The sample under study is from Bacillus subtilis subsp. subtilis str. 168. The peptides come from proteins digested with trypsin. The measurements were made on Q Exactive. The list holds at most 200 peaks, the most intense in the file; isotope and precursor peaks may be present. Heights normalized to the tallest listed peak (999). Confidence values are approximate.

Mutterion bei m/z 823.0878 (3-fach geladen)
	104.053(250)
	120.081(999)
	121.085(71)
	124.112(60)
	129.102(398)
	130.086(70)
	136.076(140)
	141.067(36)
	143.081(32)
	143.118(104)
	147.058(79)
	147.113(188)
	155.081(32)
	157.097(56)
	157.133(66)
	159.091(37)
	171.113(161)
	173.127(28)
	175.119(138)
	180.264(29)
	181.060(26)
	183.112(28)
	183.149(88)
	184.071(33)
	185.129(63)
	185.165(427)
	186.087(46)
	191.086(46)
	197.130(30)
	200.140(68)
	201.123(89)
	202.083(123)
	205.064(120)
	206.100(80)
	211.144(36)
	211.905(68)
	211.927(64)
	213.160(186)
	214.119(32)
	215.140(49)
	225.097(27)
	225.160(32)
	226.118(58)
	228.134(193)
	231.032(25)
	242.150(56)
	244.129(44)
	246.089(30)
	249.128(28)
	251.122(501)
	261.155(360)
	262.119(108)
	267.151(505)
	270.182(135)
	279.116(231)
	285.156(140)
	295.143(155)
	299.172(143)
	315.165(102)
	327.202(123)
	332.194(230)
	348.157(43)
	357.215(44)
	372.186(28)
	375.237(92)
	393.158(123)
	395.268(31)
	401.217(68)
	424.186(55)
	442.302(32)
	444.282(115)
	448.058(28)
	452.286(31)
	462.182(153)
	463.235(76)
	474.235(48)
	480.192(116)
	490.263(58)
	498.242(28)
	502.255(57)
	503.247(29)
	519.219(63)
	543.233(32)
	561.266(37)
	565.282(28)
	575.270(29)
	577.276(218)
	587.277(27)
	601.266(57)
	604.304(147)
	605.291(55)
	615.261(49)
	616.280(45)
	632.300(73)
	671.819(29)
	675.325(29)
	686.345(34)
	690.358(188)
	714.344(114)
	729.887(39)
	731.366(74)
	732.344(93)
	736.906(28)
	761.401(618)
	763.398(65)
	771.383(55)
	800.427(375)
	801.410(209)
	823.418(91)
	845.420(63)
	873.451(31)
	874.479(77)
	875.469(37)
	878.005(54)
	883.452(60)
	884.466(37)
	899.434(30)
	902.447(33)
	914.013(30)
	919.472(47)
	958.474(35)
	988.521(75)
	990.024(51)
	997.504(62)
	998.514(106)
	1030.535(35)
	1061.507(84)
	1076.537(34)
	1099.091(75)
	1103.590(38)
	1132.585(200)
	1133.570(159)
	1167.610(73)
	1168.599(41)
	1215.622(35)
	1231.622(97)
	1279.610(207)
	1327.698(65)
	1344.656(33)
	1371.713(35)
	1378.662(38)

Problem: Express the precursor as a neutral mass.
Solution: The value is 2466.242 Da, the product of (m/z − 1.00728) and 3.

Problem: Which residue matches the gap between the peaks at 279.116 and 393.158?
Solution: Delta = 114.042; match: asparagine (N) (residue mass 114.043).

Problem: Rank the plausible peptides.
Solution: MFNSIGVIGLGVM[+15.9949]GSNIALNMANK (99%)

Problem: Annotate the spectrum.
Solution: y1 at 147.113, y2 at 261.155, y3 at 332.194, y4 at 463.235, y5 at 577.276, y6 at 690.358, y7 at 761.401, y8 at 874.479, y9 at 988.521, y11 at 1132.585, y12 at 1279.610, y13 at 1378.662, y23 2+ at 1168.599, b2 at 279.116, b3 at 393.158, b4 at 480.192, b9 at 919.472, y1-H2O at 129.102, y1-NH3 at 130.086, y2-NH3 at 244.129, y3-NH3 at 315.165, y12-CH4SO at 1215.622, y14-CH4SO at 1371.713, b4-H2O at 462.182, b5-H2O at 575.270, b7-H2O at 731.366, b7-NH3 at 732.344, b8-NH3 at 845.420, b9-NH3 at 902.447, a2 at 251.122, internal-IG-CO at 143.118, internal-GV at 157.097, internal-IA-CO at 157.133, internal-IG at 171.113, internal-SI-CO at 173.127, internal-SI-H2O at 183.112, internal-NS-H2O at 184.071, internal-IA at 185.129, internal-VI-CO at 185.165, internal-AN at 186.087, internal-NI-CO at 200.140, internal-SI at 201.123, internal-NS at 202.083, internal-M[+15.9949]G at 205.064, internal-VI at 213.160, internal-NI at 228.134, internal-NM at 246.089, internal-FN at 262.119, internal-IGV at 270.182, internal-NIA at 299.172, internal-GVIG at 327.202, internal-SIGV at 357.215, internal-NSIG at 372.186, immonium M at 104.053, immonium F at 120.081, immonium F isotope at 121.085

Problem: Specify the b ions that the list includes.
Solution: b2, b3, b4 and b9.

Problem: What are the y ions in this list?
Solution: y1, y2, y3, y4, y5, y6, y7, y8, y9, y11, y12, y13 and y23.

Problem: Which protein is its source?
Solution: 6-phosphogluconate dehydrogenase, NAD(+)-dependent, decarboxylating (gntZ, P12013), residues 1 to 24.

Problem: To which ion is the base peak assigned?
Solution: Ion immonium F is the peak at m/z 120.081: the immonium ion of phenylalanine.